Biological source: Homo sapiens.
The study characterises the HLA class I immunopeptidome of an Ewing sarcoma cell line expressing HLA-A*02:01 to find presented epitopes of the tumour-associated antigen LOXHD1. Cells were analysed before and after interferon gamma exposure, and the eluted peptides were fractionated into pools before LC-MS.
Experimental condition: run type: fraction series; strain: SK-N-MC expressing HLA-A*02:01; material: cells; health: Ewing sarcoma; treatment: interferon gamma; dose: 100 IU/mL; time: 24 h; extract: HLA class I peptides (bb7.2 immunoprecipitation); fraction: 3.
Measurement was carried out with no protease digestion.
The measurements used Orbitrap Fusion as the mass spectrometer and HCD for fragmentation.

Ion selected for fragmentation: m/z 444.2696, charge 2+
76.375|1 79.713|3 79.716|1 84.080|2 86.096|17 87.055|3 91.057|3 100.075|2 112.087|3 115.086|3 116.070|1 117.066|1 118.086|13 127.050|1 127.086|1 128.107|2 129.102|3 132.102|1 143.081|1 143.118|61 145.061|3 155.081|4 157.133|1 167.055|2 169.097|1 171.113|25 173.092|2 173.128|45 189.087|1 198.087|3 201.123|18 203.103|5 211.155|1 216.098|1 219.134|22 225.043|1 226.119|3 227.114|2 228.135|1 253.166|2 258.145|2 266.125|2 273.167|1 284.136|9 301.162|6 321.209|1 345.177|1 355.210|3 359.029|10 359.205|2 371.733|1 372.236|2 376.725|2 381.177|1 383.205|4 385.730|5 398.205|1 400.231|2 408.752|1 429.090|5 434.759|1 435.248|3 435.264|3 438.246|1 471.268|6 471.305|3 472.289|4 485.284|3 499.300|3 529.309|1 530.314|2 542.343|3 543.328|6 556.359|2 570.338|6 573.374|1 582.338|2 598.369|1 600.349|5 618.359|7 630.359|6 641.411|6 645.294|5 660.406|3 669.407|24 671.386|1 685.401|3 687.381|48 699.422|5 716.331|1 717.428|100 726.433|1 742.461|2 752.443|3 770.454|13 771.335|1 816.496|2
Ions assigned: 118.086 y1, 219.134 y2, 573.374 y5, 660.406 y6, 717.428 y7, 816.496 y8, 408.752 y8^2, 171.113 b2, 228.135 b3, 471.268 b5, 570.338 b6, 669.407 b7, 770.454 b8, 385.730 b8^2, 100.075 y1-H2O, 201.123 y2-H2O, 699.422 y7-H2O, 752.443 b8-H2O, 376.725 b8-H2O^2, 143.118 a2, 542.343 a6, 641.411 a7, 742.461 a8, 435.264 prec-H2O^2, 117.066 GS-CO internal, 127.050 GS-H2O internal, 145.061 GS internal, 301.162 GSR internal, 400.231 VGSR internal, 112.087 imm. R-NH3
Candidate: AVGSRVVTV
Probability: 99%
Mods: none
Calculated monoisotopic mass: 886.5236 Da
Precursor mass error: +1.2 ppm
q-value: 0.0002
Organism: Homo sapiens
Observed mass: 886.525 Da
Residues whose order the peaks leave open: none
Probably mixed in: SLGSALRPS, 2+, precursor 444.25. Ions: 203.103 y2, 258.145 b3, 345.177 b4, 359.205 y3, 472.289 y4, 543.328 y5, 630.359 y6, 685.401 b7, 687.381 y7